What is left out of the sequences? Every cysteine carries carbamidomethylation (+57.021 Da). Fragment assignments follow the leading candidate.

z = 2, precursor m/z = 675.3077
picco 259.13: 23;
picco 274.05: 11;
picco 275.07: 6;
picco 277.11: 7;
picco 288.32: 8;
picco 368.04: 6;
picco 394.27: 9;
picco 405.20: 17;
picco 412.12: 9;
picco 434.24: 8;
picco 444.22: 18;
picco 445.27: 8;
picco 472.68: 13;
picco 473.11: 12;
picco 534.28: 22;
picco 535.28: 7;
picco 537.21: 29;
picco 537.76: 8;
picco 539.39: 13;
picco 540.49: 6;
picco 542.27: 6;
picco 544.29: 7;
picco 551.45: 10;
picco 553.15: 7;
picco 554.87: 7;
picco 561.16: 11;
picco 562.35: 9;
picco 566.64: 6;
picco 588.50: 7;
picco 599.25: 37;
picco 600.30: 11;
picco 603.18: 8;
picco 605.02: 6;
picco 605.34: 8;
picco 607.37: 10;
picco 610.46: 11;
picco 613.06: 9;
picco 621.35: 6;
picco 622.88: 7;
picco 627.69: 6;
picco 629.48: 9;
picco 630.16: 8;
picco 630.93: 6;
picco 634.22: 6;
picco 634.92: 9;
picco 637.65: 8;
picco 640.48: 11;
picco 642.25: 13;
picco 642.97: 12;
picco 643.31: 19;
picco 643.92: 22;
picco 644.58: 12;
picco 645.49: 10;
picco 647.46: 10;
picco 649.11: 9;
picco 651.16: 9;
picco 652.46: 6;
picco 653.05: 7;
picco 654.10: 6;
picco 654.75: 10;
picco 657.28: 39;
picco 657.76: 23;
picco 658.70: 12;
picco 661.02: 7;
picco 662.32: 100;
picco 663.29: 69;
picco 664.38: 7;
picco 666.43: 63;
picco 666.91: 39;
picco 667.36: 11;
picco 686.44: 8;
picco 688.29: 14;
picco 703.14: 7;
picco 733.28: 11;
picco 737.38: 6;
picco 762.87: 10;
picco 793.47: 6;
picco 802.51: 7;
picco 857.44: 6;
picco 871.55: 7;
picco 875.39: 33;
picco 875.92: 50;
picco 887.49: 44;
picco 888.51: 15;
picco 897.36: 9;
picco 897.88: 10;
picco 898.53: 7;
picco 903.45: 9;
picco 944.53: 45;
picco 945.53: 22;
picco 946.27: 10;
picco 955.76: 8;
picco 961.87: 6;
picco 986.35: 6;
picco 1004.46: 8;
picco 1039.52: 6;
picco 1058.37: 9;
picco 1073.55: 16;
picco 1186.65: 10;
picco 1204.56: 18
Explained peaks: [(259.13, "b2-H2O"), (277.11, "b2"), (405.20, "y3"), (444.22, "y9(2+)"), (534.28, "y4"), (535.28, "y4 M+1"), (542.27, "b5-H2O"), (599.25, "b6-H2O"), (600.30, "b6-H2O M+1"), (605.34, "y5"), (662.32, "y6"), (666.43, "p-H2O(2+)"), (688.29, "b7"), (733.28, "y7"), (887.49, "y9"), (888.51, "y9 M+1"), (944.53, "y10"), (945.53, "y10 M+1"), (1058.37, "b11-H2O"), (1073.55, "y11")]
Best candidate: EFEGPGAGAEMVR
Conf.: 99%
PTMs: none
Error: -5.4 ppm
Share of listed intensity explained: 35%
Bonds covered: 8 of 12
Precursor neutral mass: 1348.601 Da

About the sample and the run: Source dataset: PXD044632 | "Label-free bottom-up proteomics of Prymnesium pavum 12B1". Sampled organism(s): Prymnesium parvum. The sample: strain: 12B1; material: lyophilized cell pellet; extract: tryptic peptides (urea/SDS lysate). Protease: trypsin. Fragment spectra were generated by CID and measured on Orbitrap Fusion. Fragment masses are of low resolution, good to about 0.5 m/z.